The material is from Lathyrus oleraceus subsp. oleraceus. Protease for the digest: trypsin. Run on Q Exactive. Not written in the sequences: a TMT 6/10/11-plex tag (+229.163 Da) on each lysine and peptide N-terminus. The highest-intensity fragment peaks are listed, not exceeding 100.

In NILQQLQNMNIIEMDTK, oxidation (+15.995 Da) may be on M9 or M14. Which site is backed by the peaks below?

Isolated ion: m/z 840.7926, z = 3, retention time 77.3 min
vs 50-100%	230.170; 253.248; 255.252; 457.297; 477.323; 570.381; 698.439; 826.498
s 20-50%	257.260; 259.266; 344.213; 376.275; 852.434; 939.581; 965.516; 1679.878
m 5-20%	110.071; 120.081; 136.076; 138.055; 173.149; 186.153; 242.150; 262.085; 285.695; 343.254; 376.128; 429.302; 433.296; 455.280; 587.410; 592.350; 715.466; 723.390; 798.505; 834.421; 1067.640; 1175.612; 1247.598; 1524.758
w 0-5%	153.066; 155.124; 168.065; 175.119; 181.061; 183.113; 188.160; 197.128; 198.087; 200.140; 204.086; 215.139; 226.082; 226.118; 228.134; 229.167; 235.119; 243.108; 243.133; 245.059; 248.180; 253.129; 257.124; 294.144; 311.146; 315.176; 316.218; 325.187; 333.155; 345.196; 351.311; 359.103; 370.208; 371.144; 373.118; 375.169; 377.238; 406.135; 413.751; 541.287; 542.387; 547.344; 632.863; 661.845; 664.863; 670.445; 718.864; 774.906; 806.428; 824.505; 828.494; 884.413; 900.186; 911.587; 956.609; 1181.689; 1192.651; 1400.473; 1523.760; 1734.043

What is seen for y4 at 723.390, y5 at 852.434 and y6 at 965.516 fits M9 and does not fit M14. Result: site M9, NILQQLQNM[+15.9949]NIIEMDTK.

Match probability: 99%
Ions assigned: 200.14 = internal NI-CO, 215.14 = internal IE-CO, 228.13 = internal NI, 230.17 = whole tag, 242.15 = internal LQ, 243.11 = internal QN, 243.13 = internal IE, 257.12 = internal QQ, 262.09 = internal NM[+15.9949], 316.22 = a1, 344.21 = b1, 370.21 = internal LQQ, 375.17 = internal M[+15.9949]NI, 376.13 = internal NM[+15.9949]N, 376.28 = y1, 429.30 = a2, 457.30 = b2, 477.32 = y2, 542.39 = a3, 570.38 = b3, 592.35 = y3, 670.45 = a4, 698.44 = b4, 723.39 = y4, 798.51 = a5, 826.50 = b5, 834.42 = y5-H2O, 852.43 = y5, 911.59 = a6, 939.58 = b6, 965.52 = y6, 1067.64 = b7, 1175.61 = y8-NH3, 1181.69 = b8, 1192.65 = y8